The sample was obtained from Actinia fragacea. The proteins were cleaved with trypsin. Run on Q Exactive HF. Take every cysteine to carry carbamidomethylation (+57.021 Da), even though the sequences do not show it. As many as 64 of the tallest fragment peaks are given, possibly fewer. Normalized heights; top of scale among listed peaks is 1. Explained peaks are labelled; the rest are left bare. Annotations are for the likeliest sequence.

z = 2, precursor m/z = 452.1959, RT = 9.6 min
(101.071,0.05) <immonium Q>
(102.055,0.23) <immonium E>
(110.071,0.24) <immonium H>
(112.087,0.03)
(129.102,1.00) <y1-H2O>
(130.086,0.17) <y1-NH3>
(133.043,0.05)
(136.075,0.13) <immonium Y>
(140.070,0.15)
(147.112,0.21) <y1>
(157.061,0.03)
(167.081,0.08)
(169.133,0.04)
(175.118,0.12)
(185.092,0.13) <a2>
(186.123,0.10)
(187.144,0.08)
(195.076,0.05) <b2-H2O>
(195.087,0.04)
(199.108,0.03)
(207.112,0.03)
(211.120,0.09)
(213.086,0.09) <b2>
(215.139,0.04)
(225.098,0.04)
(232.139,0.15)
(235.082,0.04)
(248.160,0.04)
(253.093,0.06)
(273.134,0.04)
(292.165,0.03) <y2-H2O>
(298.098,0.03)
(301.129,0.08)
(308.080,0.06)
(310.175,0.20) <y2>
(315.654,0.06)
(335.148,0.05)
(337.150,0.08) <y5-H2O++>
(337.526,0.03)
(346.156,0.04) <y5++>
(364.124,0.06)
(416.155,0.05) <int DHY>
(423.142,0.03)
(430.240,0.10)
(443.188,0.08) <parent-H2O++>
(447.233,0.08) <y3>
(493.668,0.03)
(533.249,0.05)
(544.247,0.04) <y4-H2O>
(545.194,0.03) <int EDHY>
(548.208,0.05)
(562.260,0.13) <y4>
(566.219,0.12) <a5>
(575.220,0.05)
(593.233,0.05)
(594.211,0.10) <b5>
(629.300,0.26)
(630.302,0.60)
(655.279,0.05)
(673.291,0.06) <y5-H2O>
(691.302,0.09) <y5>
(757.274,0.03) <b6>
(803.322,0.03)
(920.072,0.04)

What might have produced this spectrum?
[-17.0265]-QTEDHYK
Confidence: 99%

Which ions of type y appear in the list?
y1, y2, y3, y4 and y5.